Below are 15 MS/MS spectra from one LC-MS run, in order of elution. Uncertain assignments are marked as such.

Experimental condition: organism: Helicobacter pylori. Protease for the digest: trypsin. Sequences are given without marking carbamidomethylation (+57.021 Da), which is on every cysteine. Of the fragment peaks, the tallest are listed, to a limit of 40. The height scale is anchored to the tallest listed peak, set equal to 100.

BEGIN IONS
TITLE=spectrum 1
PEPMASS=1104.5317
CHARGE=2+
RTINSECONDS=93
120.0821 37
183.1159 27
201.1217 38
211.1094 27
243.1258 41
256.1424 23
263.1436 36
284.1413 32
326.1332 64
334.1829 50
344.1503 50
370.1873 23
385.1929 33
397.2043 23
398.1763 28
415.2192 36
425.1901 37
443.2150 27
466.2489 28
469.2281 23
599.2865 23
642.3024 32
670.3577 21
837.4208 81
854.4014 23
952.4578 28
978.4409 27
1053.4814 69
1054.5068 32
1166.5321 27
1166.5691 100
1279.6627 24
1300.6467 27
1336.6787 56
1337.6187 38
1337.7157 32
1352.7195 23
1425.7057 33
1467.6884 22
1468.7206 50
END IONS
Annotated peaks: 466.2489 (y3), 837.4208 (y7), 952.4578 (y8), 1053.4814 (y9), 1166.5691 (y10), 1279.6627 (y11), 1336.6787 (y12), 344.1503 (b3), 443.2150 (b4), 211.1094 (b2-H2O), 326.1332 (b3-H2O), 854.4014 (b9-H2O), 1467.6884 (b15-H2O), 1468.7206 (b15-NH3), 201.1217 (a2), 415.2192 (a4)
Matches:
- EVDVLGGAMGIITDNSGLQYR - good
Mods: none
Formula: C94H154N26O33S
Calculated mass: 2207.0892 Da
Explained intensity: 50%
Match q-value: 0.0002

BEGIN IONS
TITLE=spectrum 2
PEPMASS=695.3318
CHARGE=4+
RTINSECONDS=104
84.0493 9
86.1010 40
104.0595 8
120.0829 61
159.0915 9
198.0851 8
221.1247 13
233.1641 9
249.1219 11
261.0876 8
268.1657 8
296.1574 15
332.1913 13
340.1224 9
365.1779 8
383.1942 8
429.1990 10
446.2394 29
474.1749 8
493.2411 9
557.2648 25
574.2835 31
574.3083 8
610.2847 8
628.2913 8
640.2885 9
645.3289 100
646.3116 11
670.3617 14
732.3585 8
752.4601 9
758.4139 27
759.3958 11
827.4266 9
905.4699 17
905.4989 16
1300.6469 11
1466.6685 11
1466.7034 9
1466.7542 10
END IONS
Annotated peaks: 332.1913 (y3), 446.2394 (y4), 574.2835 (y5), 645.3289 (y6), 758.4139 (y7), 905.4699 (y8), 296.1574 (b3), 383.1942 (b4), 640.2885 (b6), 1466.7034 (b13), 429.1990 (y4-NH3), 557.2648 (y5-NH3), 628.2913 (y6-NH3), 365.1779 (b4-H2O), 493.2411 (b5-H2O), 268.1657 (a3), 261.0876 (internal-ME), 120.0829 (F immonium)
Matches:
- (-17.03)-QALSQEEIQNKVDFMEFLAQNNAK - good
Mods: cyclisation to pyroglutamate on the N-terminus
Formula: C121H188N32O41S
Calculated mass: 2777.3330 Da
Explained intensity: 61%
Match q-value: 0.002

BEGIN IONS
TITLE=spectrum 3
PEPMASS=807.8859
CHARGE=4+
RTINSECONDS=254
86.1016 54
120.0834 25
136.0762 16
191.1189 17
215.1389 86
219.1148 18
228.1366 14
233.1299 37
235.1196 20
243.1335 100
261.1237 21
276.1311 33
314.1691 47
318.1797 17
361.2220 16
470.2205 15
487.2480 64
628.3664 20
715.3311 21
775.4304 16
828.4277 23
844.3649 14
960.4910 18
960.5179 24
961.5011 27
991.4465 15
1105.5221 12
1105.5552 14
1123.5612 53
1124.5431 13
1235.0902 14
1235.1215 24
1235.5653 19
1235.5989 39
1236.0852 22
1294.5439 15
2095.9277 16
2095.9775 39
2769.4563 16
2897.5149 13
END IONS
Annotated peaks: 487.2480 (y4), 715.3311 (y6), 844.3649 (y7), 991.4465 (y8), 1294.5439 (y11), 2095.9775 (y18), 1235.0902 (y21++), 243.1335 (b2), 314.1691 (b3), 470.2205 (y4-NH3), 235.1196 (y4-H2O++), 215.1389 (a2), 261.1237 (internal-PY), 276.1311 (internal-AFG), 318.1797 (internal-FGL), 136.0762 (Y immonium), 1235.5989 (y21++ isotope)
Matches:
- LEAFGLEPYLGFLHPHLTSDFENNPNEK - good
Mods: none
Formula: C149H214N36O45
Calculated mass: 3227.5564 Da
Explained intensity: 53%
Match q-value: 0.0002

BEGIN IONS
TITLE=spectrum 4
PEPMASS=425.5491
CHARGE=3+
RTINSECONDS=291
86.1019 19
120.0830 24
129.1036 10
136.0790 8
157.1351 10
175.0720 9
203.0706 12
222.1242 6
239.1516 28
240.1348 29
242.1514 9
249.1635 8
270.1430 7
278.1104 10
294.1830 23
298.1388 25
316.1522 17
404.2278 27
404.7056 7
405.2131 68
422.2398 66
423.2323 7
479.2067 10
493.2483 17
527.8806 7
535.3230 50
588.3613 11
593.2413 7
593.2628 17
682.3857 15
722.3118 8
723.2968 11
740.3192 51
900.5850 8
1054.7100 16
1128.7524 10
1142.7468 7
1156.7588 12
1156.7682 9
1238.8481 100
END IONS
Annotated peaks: 294.1830 (y2), 422.2398 (y3), 535.3230 (y4), 682.3857 (y5), 316.1522 (b3), 479.2067 (b4), 593.2628 (b5), 740.3192 (b6), 404.2278 (y3-H2O), 405.2131 (y3-NH3), 298.1388 (b3-H2O), 722.3118 (b6-H2O), 723.2968 (b6-NH3), 175.0720 (a2), 242.1514 (internal-IQ), 120.0830 (F immonium)
Matches:
- DSLYNFIQKF - firm
Mods: none
Formula: C61H87N13O17
Calculated mass: 1273.6343 Da
Explained intensity: 54%
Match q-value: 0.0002

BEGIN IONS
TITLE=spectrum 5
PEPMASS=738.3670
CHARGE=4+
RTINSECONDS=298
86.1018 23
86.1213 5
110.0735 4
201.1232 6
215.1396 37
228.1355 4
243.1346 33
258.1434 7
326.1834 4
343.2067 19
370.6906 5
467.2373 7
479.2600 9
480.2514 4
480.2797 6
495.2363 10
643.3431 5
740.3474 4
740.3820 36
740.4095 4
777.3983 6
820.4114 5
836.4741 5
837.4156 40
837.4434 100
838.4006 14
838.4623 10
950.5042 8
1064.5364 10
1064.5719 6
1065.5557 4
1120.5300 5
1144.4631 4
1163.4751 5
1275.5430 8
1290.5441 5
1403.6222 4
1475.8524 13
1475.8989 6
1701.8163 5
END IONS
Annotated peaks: 343.2067 (y3), 643.3431 (y5), 740.3820 (y6), 370.6906 (y6++), 837.4434 (y7), 950.5042 (y8), 1064.5719 (y9), 243.1346 (b2), 326.1834 (y3-NH3), 820.4114 (y7-NH3), 215.1396 (a2), 201.1232 (internal-SL), 228.1355 (internal-LN), 258.1434 (internal-IGS), 495.2363 (internal-PPYH), 110.0735 (H immonium)
Matches:
- LEIGSLVENDFHNFSALNLPPYHPAR - good
Mods: none
Formula: C135H200N36O39
Calculated mass: 2949.4773 Da
Explained intensity: 58%
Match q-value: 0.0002

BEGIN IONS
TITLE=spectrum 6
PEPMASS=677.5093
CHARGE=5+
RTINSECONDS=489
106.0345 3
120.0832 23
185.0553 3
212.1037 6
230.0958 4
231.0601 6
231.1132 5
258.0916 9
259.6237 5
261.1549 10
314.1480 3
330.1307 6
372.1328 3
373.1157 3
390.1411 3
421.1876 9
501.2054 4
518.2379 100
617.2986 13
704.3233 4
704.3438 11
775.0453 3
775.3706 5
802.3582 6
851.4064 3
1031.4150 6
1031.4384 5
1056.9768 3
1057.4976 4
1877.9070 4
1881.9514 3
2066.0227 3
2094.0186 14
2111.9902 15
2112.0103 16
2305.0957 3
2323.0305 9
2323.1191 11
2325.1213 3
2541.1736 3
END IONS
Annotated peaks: 518.2379 (y4), 259.6237 (y4++), 704.3438 (y6), 2094.0186 (b18), 501.2054 (y4-NH3), 372.1328 (internal-M(+15.99)SH)
Matches:
- RTEIQESYESIDTEDLIANEPM(+15.99)VVSM(+15.99)SHK - tentative

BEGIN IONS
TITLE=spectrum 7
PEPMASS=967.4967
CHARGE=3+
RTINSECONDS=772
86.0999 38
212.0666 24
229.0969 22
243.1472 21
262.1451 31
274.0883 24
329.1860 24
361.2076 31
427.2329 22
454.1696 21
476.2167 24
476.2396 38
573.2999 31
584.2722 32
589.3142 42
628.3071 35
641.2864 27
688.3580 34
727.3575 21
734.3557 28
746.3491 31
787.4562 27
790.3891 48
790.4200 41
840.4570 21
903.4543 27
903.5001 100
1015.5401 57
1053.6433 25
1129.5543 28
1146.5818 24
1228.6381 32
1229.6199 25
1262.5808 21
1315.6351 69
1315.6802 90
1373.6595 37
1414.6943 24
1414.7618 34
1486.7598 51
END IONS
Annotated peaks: 361.2076 (y3), 476.2396 (y4), 589.3142 (y5), 787.4562 (y7), 1015.5401 (y9), 1228.6381 (y11), 1315.6802 (y12), 1414.7618 (y13), 790.4200 (b7), 903.5001 (b8), 573.2999 (b11++), 1373.6595 (b13), 1486.7598 (b14)
Matches:
- KAQFDSLIGNANNLVSNVNNVVLDVDK - good
Mods: none
Formula: C125H206N36O43
Calculated mass: 2899.5039 Da
Explained intensity: 44%
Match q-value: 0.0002

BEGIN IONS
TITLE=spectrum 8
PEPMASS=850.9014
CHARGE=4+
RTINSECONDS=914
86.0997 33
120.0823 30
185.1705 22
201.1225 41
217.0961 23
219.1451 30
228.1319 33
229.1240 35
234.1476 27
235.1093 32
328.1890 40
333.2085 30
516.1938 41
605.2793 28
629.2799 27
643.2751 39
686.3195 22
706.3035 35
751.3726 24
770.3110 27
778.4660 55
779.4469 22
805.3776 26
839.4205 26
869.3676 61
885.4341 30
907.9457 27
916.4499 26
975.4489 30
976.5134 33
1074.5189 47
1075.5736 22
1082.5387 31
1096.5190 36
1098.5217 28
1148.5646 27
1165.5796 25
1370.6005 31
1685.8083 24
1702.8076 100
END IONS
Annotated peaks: 234.1476 (y2), 333.2085 (y3), 1702.8076 (y16), 916.4499 (y17++), 328.1890 (b3), 706.3035 (b7), 869.3676 (b8), 1096.5190 (b10), 751.3726 (y14-NH3++), 1685.8083 (y16-NH3), 805.3776 (b8-CH4SO), 516.1938 (internal-PSSED), 629.2799 (internal-PSSEDI), 120.0823 (F immonium)
Matches:
- VIDM(+15.99)SSGYLNLNFVEPSSEDIVHSFGVDVSK - good
Mods: oxidation on M4
Formula: C150H230N36O52S
Calculated mass: 3399.6181 Da
Explained intensity: 40%
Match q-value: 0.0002

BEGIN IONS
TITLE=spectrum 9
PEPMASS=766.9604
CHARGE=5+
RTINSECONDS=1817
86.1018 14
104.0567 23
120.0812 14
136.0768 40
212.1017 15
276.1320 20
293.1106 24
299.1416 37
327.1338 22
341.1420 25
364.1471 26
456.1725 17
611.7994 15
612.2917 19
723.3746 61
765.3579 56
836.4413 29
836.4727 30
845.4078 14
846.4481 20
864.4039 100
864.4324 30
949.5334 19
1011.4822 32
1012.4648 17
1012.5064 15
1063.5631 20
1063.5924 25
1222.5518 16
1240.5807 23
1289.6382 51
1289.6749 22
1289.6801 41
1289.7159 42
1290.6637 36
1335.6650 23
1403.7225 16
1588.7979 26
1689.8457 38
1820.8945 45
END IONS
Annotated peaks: 723.3746 (y5), 836.4727 (y6), 949.5334 (y7), 1063.5924 (y8), 1289.6801 (y10), 1403.7225 (y11), 1588.7979 (y13), 1689.8457 (y14), 1820.8945 (y15), 864.4039 (y21+++), 765.3579 (b7), 864.4324 (b8), 1011.4822 (b9), 1240.5807 (b11), 836.4413 (y14-H2O++), 611.7994 (b11-H2O++), 612.2917 (b11-NH3++), 1335.6650 (b12-H2O), 212.1017 (internal-NP), 276.1320 (internal-FQ), 293.1106 (internal-YE), 327.1338 (internal-YY), 341.1420 (internal-NPE), 364.1471 (internal-YEA), 456.1725 (internal-YYE), 120.0812 (F immonium), 136.0768 (Y immonium)
Matches:
- IGVHDNEVFQTLYYEAMMTGQNPENLIEQYRK - good
Mods: none
Formula: C169H256N44O54S2
Calculated mass: 3829.8080 Da
Explained intensity: 72%
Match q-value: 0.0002

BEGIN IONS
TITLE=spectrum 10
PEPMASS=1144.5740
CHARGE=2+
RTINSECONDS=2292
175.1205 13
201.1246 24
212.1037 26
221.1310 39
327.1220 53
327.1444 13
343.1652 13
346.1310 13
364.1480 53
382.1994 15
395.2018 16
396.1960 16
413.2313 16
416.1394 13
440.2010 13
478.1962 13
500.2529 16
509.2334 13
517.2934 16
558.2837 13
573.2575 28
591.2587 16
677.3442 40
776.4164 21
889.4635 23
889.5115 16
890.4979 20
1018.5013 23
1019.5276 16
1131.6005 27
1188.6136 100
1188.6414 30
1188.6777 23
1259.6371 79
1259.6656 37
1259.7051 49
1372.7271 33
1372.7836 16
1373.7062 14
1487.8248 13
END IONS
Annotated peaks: 175.1205 (y1), 677.3442 (y5), 776.4164 (y6), 1131.6005 (y9), 1188.6414 (y10), 1259.6656 (y11), 1372.7836 (y12), 364.1480 (b3), 573.2575 (b5-H2O), 221.1310 (a2), 343.1652 (internal-DLN)
Matches:
- TFDLNPNNIAGLELVCQTLR - good
Mods: only the fixed ones
Formula: C99H162N28O32S
Calculated mass: 2287.1631 Da
Explained intensity: 31%
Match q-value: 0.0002

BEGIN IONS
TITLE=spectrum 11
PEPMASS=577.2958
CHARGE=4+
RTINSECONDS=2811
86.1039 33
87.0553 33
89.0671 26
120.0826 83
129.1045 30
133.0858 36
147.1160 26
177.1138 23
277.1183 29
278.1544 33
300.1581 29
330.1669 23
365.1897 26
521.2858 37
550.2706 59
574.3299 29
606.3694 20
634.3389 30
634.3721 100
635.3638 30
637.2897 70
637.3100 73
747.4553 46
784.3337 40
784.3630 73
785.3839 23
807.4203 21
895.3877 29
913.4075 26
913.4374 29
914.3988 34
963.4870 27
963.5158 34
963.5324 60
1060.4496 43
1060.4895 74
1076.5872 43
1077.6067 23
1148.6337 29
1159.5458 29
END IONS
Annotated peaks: 147.1160 (y1), 278.1544 (y2), 550.2706 (y5), 637.2897 (y6), 784.3630 (y7), 913.4075 (y8), 1060.4895 (y9), 1159.5458 (y10), 521.2858 (b5), 634.3721 (b6), 747.4553 (b7), 963.5324 (b9), 574.3299 (b11++), 895.3877 (y8-H2O), 129.1045 (a2), 277.1183 (internal-FE), 300.1581 (internal-DLA), 330.1669 (internal-ITD), 87.0553 (N immonium), 120.0826 (F immonium)
Matches:
- GVVHQLITDLAVFEFSSNAMK - firm
Mods: none
Formula: C104H164N26O31S
Calculated mass: 2305.1777 Da
Explained intensity: 59%
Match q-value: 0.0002

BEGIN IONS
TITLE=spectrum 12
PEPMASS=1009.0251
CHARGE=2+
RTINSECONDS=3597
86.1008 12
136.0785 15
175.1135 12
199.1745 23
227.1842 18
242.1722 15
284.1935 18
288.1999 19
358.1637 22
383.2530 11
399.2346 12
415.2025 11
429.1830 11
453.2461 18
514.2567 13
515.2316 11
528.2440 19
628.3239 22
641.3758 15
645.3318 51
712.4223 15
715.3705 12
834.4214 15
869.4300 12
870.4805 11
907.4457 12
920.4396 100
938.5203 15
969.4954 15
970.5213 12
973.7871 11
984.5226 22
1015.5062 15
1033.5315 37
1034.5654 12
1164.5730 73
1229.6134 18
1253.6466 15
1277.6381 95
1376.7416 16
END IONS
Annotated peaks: 288.1999 (y2), 645.3318 (y5), 920.4396 (y8), 1033.5315 (y9), 1164.5730 (y10), 1277.6381 (y11), 1376.7416 (y12), 284.1935 (b3), 984.5226 (b9), 399.2346 (y3-H2O), 1015.5062 (y9-H2O), 199.1745 (a2)
Matches:
- ILGVEEVIMLSTSPMELR - good
Mods: none
Formula: C88H153N21O28S2
Calculated mass: 2016.0635 Da
Explained intensity: 55%
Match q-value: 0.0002

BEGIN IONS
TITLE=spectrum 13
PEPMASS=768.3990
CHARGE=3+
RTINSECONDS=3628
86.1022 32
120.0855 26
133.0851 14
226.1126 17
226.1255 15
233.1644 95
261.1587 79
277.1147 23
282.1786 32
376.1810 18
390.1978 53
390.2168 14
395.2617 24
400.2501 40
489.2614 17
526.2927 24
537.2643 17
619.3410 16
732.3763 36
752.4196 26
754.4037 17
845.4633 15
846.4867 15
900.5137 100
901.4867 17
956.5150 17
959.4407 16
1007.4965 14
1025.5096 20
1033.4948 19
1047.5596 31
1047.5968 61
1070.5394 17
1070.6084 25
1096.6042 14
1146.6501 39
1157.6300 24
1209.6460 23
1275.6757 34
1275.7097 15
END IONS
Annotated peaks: 400.2501 (y4), 1070.6084 (y10), 1157.6300 (y11), 261.1587 (b2), 1033.4948 (b8), 956.5150 (y9-NH3), 233.1644 (a2)
Matches:
- FLIEGFYYLSPQIFNAPGVK - good
Mods: none
Formula: C114H163N23O28
Calculated mass: 2302.2038 Da
Explained intensity: 26%
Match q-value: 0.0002

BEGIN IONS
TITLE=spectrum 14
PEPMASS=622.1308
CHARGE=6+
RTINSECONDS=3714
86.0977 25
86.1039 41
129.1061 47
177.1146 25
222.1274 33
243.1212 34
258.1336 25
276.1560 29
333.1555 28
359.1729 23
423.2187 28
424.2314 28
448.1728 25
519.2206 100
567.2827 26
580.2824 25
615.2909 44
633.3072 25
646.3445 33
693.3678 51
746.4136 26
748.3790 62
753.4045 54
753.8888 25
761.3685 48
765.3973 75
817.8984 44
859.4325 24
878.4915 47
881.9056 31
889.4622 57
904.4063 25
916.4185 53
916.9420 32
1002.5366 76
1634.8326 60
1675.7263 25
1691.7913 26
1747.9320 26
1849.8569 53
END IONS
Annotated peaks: 276.1560 (y2), 646.3445 (y6), 761.3685 (y7), 889.4622 (y8), 1002.5366 (y9), 753.4045 (y14++), 1634.8326 (y15), 1747.9320 (y16), 859.4325 (y23+++), 580.2824 (b6), 693.3678 (b7), 1691.7913 (b16), 881.9056 (b17++), 1849.8569 (b18), 222.1274 (y4-NH3++), 916.4185 (b18-H2O++), 86.0977 (L/I immonium)
Matches:
- GVSAHQITTGEACHLEASMIEGAFDLLKDEGALEK - good
Mods: only the fixed ones
Formula: C159H255N43O56S2
Calculated mass: 3726.7869 Da
Explained intensity: 45%
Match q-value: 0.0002

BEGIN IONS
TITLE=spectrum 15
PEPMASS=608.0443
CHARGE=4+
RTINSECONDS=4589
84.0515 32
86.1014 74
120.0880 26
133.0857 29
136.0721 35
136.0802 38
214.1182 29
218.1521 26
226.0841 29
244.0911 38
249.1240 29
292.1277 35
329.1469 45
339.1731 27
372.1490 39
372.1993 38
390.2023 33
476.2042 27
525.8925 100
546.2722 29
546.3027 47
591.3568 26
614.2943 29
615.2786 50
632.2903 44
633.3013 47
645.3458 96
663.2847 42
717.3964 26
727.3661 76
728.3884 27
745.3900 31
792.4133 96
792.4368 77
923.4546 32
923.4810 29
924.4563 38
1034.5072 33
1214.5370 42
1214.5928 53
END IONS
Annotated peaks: 218.1521 (y2), 645.3458 (y6), 792.4133 (y7), 923.4546 (y8), 1214.5928 (y10), 390.2023 (b3), 745.3900 (b6), 1034.5072 (y9-NH3), 614.2943 (b5-H2O), 615.2786 (b5-NH3), 727.3661 (b6-H2O), 249.1240 (a2), 717.3964 (a6), 329.1469 (internal-VND), 372.1490 (internal-NEQ)
Matches:
- EFLQNLVNEQYQMFVNDVAK - good
Mods: none
Formula: C109H165N27O34S
Calculated mass: 2428.1733 Da
Explained intensity: 41%
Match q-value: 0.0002